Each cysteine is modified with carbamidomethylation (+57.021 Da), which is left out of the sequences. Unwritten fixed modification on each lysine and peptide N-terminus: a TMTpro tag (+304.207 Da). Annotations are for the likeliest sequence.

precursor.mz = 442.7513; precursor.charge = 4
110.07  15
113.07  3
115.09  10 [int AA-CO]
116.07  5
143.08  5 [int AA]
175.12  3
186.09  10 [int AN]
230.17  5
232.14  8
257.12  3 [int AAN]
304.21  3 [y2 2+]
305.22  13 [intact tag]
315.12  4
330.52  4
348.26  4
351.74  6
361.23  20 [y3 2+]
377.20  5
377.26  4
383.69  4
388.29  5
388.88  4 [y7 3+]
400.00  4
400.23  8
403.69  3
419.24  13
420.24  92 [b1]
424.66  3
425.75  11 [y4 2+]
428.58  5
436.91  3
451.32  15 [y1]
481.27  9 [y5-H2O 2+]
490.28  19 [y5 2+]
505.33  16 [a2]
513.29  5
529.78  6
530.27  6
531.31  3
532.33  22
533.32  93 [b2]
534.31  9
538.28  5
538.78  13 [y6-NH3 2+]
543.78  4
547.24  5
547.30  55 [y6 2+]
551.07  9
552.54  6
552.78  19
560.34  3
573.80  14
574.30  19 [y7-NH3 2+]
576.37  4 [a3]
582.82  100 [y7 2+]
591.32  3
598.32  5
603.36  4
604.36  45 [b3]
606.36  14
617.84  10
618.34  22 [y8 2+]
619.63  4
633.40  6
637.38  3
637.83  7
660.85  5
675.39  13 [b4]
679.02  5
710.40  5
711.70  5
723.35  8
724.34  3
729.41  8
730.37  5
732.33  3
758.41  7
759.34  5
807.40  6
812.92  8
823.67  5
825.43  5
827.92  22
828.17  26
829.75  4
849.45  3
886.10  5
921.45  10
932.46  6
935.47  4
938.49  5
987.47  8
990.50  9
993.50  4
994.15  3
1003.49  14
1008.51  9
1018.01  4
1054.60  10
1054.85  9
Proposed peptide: DIAANEENRK
Probability correct: 99%
Lower-ranked matches: none in contention
PTMs: only the fixed ones
Monoisotopic mass: 1766.9772 Da
Precursor mass error: -0.6 ppm
Bond coverage: 9 of 9
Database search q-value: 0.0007
Taxon: Homo sapiens
Order not shown by the fragments: none

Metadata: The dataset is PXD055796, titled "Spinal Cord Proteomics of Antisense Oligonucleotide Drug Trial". The biological material was derived from Homo sapiens. Recorded for this sample: run type: fraction series; material: spinal cord tissue; extract: high-pH reversed-phase peptide fraction; fraction: 58. Digestion was done with trypsin. The instrument in this experiment was Orbitrap Astral; ions were fragmented by HCD.